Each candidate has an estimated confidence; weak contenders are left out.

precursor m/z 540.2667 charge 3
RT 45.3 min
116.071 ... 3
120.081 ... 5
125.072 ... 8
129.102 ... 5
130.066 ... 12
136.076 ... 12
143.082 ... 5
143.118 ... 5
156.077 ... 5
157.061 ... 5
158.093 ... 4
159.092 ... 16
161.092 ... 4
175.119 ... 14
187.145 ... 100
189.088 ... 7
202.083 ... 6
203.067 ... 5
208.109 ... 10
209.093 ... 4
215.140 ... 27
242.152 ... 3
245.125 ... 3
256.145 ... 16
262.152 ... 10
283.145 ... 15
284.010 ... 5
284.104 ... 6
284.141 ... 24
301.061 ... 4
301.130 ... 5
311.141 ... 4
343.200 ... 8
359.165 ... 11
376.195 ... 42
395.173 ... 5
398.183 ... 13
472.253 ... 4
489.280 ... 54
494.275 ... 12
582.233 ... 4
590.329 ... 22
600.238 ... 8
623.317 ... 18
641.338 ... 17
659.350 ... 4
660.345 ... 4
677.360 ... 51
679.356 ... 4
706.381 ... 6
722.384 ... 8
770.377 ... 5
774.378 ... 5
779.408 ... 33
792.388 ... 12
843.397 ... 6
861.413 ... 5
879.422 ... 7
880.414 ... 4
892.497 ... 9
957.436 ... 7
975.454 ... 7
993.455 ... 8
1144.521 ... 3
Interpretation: TLQPWNSDSTLNSR, probability 0.99
Modifications: none | Theoretical neutral mass: 1617.7747 Da | Mass error: +2.2 ppm | Matched intensity: 65% | Protein's organism: Homo sapiens | Observed mass: 1617.778 Da
Matched peaks: y1-NH3 (158.09), W immonium (159.09), internal ST-CO (161.09), y1 (175.12), a2 (187.15), internal ST (189.09), internal NS (202.08), internal SD (203.07), b2 (215.14), internal LQ (242.15), y2-NH3 (245.13), internal PW-CO (256.15), y2 (262.15), internal PW (284.14), internal WN (301.13), b3 (343.20), y3-NH3 (359.17), y3 (376.20), internal PWN (398.18), y4-NH3 (472.25), y4 (489.28), y5 (590.33), y6-H2O (659.35), y6 (677.36), y7-H2O (774.38), y7 (792.39), y8-H2O (861.41), y8 (879.42), y9-H2O (975.45), y9 (993.46)

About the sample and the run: Species: Homo sapiens. How were the ions fragmented? By HCD.